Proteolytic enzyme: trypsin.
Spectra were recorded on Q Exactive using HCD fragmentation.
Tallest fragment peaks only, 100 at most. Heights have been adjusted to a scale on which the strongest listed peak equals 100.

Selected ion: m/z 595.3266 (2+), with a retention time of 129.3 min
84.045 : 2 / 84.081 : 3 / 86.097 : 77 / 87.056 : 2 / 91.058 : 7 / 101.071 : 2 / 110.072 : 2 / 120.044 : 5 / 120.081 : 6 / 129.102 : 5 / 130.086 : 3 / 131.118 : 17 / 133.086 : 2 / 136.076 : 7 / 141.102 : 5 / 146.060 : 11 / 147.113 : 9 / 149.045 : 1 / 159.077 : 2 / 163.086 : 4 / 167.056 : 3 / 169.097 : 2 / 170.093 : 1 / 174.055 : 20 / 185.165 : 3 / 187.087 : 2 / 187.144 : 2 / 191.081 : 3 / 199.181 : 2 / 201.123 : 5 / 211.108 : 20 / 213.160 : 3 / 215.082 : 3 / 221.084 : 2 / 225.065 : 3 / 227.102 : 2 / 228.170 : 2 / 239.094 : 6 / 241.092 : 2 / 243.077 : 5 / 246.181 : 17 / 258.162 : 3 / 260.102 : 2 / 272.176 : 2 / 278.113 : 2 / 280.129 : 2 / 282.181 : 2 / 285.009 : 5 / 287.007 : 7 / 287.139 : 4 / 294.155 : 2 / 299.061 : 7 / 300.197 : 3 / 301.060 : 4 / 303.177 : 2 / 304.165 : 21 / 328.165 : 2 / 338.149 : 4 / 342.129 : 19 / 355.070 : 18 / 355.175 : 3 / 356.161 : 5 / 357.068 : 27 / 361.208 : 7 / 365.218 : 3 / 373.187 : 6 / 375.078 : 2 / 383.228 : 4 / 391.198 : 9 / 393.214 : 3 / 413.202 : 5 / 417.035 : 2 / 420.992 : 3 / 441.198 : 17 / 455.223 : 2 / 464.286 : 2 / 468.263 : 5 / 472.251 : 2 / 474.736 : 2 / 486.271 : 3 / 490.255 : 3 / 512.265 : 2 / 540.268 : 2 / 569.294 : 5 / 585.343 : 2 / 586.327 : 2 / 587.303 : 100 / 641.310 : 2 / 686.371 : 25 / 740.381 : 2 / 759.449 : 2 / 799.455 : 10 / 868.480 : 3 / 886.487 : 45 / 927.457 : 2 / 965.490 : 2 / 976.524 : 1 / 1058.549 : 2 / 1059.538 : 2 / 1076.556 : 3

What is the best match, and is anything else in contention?
LW(kyn)SLVPEDVK
Confidence in the match: strong

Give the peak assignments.
y1 147.113
y2 246.181
y3 361.208
y4 490.255
y5 587.303
y5^2 294.155
y6 686.371
y7 799.455
y8 886.487
y9 1076.556
b2 304.165
b3 391.198
y1-H2O 129.102
y1-NH3 130.086
y2-H2O 228.170
y5-H2O 569.294
y8-H2O 868.480
y9-H2O 1058.549
y9-NH3 1059.538
b3-H2O 373.187
b4-H2O 486.271
b5-H2O 585.343
p-H2O^2 586.327
int LV-CO 185.165
int SL 201.123
int LV 213.160
int PE 227.102
int W(kyn)S-H2O 260.102
int W(kyn)S 278.113
int PED 342.129
int VPED 441.198
Imm-E-H2O 84.045
Imm-K-NH3 84.081
Imm-L/I 86.097

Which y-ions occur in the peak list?
y1, y2, y3, y4, y5, y6, y7, y8 and y9.

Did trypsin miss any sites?
No, none.